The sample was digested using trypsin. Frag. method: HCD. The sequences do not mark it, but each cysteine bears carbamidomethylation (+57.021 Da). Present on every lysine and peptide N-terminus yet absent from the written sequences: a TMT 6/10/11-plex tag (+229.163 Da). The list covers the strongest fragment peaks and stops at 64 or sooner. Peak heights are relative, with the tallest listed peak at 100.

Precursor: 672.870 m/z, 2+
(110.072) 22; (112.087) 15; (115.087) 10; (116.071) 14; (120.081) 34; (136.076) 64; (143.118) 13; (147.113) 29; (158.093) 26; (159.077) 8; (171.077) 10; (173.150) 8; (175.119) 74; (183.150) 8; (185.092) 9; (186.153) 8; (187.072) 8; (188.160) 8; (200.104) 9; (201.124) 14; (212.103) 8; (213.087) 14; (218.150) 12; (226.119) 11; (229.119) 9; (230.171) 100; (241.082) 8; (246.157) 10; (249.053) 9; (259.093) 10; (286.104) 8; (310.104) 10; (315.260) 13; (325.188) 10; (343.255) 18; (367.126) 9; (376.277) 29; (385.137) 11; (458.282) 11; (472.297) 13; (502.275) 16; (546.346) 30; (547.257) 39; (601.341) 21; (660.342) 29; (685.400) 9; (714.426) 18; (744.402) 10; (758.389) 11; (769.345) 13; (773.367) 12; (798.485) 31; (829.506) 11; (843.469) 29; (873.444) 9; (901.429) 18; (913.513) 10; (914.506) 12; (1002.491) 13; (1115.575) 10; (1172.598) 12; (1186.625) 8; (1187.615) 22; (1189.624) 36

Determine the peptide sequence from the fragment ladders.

The precursor's neutral mass is 1343.725 Da, given m/z 672.870 and charge 2+.

y fragments, read from the C-terminus, starting with one water and one proton (19.018):
y1 175.119: +156.101 = R
y(n) 502.275: +327.156 = a stretch of undetermined residues
y(n) 744.402: +242.127 = a gap that may be E + L/I (this step gives no order)
y(n) 873.444: +129.042 = E
y(n) 1002.491: +129.047 = E
From the last y ion to the intact peptide (MH+): 342.24 = L/I with the terminal +229.16

b series, N-terminal residue first, counted from a proton (1.007):
b1 343.255: +342.248 = L/I with the terminal +229.16
b2 472.297: +129.042 = E
b3 601.341: +129.044 = E
b4 714.426: +113.085 = L/I
b5 843.469: +129.043 = E
b6 914.506: +71.037 = A
Final b -> MH+ less water: 412.22 = a stretch of undetermined residues

b 914.506 plus y 175.119 differs from the neutral mass plus two protons by 256.12 = a gap consistent with Q + Q

Combined: LEELEA[gap 256.12]R. These steps give only the mass of each gap. Leu and Ile weigh the same, so both are written L.

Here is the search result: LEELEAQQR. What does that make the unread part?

256.12: QQ, 256.117 by calculation
Calculated mass 1343.725 Da; observed 1343.725 Da.

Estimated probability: 99%
Matched peaks:
imm(R-NH3): 112.09
y1-NH3: 158.09
y1: 175.12
cleaved tag: 230.17
a1: 315.26
b1: 343.26
b2: 472.30
y4: 502.28
b3: 601.34
b4: 714.43
y6: 744.40
b5: 843.47
y7: 873.44
b6: 914.51
y8: 1002.49